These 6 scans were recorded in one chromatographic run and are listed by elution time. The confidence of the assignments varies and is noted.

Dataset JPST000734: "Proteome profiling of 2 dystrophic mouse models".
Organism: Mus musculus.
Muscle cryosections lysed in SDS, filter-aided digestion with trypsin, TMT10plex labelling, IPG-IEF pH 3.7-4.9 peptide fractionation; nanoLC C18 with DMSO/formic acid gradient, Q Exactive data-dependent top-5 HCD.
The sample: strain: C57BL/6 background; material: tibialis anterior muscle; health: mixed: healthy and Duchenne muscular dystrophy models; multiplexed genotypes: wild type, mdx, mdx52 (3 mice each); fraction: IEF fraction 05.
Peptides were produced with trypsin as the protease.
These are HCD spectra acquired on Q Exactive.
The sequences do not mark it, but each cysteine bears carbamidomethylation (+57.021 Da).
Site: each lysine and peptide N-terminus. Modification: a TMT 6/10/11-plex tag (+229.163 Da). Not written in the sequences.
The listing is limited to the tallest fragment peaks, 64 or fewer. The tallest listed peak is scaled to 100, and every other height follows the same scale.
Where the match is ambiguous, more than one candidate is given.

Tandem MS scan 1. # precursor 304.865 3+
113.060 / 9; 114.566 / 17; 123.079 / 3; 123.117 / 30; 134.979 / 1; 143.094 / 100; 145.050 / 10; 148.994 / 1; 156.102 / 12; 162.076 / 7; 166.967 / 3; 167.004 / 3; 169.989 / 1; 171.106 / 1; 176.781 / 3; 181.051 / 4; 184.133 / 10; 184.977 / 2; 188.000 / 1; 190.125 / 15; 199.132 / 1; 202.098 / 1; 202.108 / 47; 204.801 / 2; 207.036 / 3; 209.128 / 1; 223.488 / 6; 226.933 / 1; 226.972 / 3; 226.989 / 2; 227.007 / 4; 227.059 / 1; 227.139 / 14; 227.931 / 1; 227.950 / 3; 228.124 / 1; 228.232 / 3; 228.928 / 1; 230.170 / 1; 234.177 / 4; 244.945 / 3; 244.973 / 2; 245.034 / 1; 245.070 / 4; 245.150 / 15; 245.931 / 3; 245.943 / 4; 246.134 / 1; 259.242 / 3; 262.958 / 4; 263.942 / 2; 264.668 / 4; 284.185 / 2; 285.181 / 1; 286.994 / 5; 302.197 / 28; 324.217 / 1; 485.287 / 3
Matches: none found

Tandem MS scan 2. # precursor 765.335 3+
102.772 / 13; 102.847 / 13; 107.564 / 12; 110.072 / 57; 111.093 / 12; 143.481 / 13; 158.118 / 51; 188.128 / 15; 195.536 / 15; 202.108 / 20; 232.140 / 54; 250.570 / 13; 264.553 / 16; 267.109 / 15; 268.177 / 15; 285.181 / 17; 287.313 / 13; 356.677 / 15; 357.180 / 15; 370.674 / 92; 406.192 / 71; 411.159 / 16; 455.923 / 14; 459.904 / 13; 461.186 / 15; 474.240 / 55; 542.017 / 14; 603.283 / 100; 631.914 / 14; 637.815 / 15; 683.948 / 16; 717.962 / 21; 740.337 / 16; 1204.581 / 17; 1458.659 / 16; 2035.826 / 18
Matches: {"EDEHAIYADENTNTDDGR": 0.55, "something unlisted": 0.45}
What each peak is: 232.14 (y2); 474.24 (b2); 603.28 (b3); 740.34 (b4); 370.67 (b4 2+); 406.19 (b5 2+); 267.11 (internal-EH); 110.07 (imm(H))

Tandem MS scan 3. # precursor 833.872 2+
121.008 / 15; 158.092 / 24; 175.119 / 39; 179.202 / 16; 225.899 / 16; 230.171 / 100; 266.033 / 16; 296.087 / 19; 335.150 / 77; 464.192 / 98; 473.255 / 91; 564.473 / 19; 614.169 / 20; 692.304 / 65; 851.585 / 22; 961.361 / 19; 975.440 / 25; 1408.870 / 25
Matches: {"QDGVCADLDECR": 0.90}
What each peak is: 175.12 (y1); 335.15 (y2); 464.19 (y3); 692.30 (y5); 473.26 (b2); 975.44 (b7); 158.09 (y1-NH3); 230.17 (cleaved tag)

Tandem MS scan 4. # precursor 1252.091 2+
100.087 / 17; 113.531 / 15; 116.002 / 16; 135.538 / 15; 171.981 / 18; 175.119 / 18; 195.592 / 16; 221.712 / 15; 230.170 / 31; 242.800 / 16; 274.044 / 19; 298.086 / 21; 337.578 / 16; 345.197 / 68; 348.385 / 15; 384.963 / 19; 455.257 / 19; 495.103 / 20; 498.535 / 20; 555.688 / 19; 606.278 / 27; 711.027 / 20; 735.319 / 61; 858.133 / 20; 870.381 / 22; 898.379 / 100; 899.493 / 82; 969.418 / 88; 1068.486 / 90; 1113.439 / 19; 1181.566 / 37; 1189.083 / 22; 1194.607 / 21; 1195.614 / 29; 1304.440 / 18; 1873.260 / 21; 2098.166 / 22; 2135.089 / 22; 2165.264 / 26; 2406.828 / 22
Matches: {"DCTEYAVLPM[+15.9949]DGATLAEVM[+15.9949]R": 0.90}
What each peak is: 175.12 (y1); 345.20 (b1); 606.28 (b3); 735.32 (b4); 898.38 (b5); 969.42 (b6); 1068.49 (b7); 1181.57 (b8); 899.49 (y9-CH4SO); 870.38 (a5); 230.17 (cleaved tag)

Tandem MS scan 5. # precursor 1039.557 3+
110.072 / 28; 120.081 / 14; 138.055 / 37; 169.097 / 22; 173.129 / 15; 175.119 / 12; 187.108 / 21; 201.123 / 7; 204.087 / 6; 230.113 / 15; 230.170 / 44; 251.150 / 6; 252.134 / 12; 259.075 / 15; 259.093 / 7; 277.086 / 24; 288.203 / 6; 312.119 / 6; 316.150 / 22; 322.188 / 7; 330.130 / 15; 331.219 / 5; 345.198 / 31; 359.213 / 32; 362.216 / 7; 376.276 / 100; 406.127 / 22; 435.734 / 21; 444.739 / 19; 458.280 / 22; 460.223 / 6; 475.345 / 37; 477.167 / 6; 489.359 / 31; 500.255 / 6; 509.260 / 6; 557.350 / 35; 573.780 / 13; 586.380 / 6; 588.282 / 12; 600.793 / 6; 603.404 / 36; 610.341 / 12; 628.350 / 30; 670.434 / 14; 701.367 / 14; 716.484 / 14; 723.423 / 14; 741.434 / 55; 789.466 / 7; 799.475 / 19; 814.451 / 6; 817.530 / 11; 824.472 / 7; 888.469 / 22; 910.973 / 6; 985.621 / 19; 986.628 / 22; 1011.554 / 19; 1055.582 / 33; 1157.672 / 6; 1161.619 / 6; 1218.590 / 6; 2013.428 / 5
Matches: {"EPATIM[+15.9949]EEAVSIDVTQGDPATLQVK": 0.90}
What each peak is: 376.28 (y1); 475.35 (y2); 603.40 (y3); 716.48 (y4); 817.53 (y5); 985.62 (y7); 1157.67 (y9); 359.21 (b1); 628.35 (b4); 741.43 (b5); 888.47 (b6); 586.38 (y3-NH3); 610.34 (b4-H2O); 723.42 (b5-H2O); 824.47 (b6-CH4SO); 331.22 (a1); 312.12 (internal-EEA-H2O); 316.15 (internal-SID); 330.13 (internal-EEA); 406.13 (internal-M[+15.9949]EE); 477.17 (internal-M[+15.9949]EEA); 230.17 (cleaved tag); 986.63 (y7 isotope)

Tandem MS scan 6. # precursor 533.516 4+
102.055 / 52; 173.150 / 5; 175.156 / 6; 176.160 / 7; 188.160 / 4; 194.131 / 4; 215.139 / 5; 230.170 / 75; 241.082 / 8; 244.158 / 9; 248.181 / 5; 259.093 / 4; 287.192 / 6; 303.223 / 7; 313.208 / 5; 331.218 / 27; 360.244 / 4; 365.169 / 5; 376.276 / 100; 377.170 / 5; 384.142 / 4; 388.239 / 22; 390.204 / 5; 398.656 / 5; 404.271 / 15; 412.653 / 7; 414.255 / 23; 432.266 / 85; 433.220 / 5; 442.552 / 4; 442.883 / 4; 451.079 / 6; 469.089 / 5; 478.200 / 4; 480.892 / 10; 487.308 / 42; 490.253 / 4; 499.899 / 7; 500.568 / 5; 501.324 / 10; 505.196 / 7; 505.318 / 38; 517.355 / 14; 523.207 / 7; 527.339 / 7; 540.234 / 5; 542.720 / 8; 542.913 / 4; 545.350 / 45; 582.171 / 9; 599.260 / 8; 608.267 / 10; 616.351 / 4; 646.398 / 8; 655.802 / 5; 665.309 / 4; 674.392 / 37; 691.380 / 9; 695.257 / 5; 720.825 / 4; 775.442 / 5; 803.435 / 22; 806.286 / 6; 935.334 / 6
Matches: no peptide assigned